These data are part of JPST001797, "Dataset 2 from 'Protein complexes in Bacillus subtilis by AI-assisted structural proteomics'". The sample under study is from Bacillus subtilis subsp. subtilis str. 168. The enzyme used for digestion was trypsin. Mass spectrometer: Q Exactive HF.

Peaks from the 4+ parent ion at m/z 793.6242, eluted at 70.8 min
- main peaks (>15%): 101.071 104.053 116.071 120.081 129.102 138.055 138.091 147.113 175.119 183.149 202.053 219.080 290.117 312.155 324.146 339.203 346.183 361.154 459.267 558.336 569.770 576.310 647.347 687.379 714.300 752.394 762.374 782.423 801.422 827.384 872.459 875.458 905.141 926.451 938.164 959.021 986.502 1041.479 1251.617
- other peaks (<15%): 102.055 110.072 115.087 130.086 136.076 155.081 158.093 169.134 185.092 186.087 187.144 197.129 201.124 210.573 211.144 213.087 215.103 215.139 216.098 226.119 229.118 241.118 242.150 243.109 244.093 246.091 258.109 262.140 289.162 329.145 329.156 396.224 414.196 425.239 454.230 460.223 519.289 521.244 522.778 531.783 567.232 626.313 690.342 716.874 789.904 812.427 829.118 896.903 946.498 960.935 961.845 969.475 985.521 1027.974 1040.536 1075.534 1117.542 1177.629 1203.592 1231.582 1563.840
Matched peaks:
175.119  y1
289.162  y2
346.183  y3
459.267  y4
558.336  y5
687.379  y6
801.422  y7
872.459  y8
986.502  y9
1117.542  y10
1231.582  y11
896.903  y18^2
960.935  y19^2
324.146  b2
567.232  b4
714.300  b5
827.384  b6
414.196  b6^2
926.451  b7
1041.479  b8
521.244  b8^2
569.770  b9^2
1251.617  b10
626.313  b10^2
690.342  b11^2
1027.974  b19^2
158.093  y1-17
329.156  y3-17
969.475  y9-17
183.149  int PI-28
185.092  int DP-28
186.087  int QG
201.124  int EV-28
211.144  int PI
213.087  int DP
215.103  int VD
216.098  int DQ-28
219.080  int SM
229.118  int EV
242.150  int IQ
243.109  int QGG
244.093  int DQ
246.091  int MN
312.155  int VDP
339.203  int PIQ
396.224  int PIQG
425.239  int IVDP
454.230  int DPIQ
101.071  imm Q
102.055  imm E
104.053  imm M
110.072  imm H
120.081  imm F
Peptide candidates: {"WHDQFIVDPIQGGAGTSMNMNANEVIGNR": "confident, 99%"}
Modifications: none
Calculated monoisotopic mass: 3170.4662 Da
Error: +0.5 ppm
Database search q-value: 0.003
Source protein: Aspartate ammonia-lyase (ansB, P26899)
Protein's organism: Bacillus subtilis
Observed mass: 3170.468 Da
Residues whose order the peaks leave open: W1-H2, D3-Q4, G12-M18